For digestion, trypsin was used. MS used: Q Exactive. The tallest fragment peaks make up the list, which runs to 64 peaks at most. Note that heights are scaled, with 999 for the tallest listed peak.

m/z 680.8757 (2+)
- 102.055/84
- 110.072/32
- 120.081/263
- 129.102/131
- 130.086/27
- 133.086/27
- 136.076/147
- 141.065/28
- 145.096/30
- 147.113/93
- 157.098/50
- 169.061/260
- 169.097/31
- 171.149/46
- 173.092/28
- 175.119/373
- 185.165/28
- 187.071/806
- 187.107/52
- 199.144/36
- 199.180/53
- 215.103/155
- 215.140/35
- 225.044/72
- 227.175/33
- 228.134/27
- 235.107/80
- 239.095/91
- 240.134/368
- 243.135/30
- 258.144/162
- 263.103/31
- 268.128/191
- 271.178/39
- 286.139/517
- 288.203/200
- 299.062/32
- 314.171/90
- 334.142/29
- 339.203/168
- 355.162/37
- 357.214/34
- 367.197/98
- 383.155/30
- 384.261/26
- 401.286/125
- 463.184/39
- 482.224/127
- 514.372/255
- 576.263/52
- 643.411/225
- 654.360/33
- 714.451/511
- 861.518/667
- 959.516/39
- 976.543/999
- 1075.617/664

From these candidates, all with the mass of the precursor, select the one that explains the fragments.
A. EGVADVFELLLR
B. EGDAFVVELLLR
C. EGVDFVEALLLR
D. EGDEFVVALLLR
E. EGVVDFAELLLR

EGVVDFAELLLR, choice E. b and y ions matched in the spectrum: 8 for A, 6 for B, 8 for C, 5 for D and 11 for E.

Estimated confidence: very high
Peaks accounted for: 102.06 is a1, 120.08 is imm. F, 129.10 is int(GV-CO), 157.10 is int(GV), 169.06 is b2-H2O, 171.15 is int(VV-CO), 175.12 is y1, 187.07 is b2, 187.11 is int(VD-CO), 199.14 is int(VV), 199.18 is int(LL-CO), 215.10 is int(VD), 215.14 is int(EL-CO), 227.18 is int(LL), 235.11 is int(DF-CO), 243.14 is int(EL), 258.14 is a3, 263.10 is int(DF), 268.13 is b3-H2O, 271.18 is y2-NH3, 286.14 is b3, 288.20 is y2, 314.17 is int(VVD), 334.14 is int(DFA), 367.20 is b4-H2O, 384.26 is y3-NH3, 401.29 is y3, 463.18 is int(DFAE), 482.22 is b5-H2O, 514.37 is y4, 643.41 is y5, 714.45 is y6, 861.52 is y7, 959.52 is y8-NH3, 976.54 is y8, 1075.62 is y9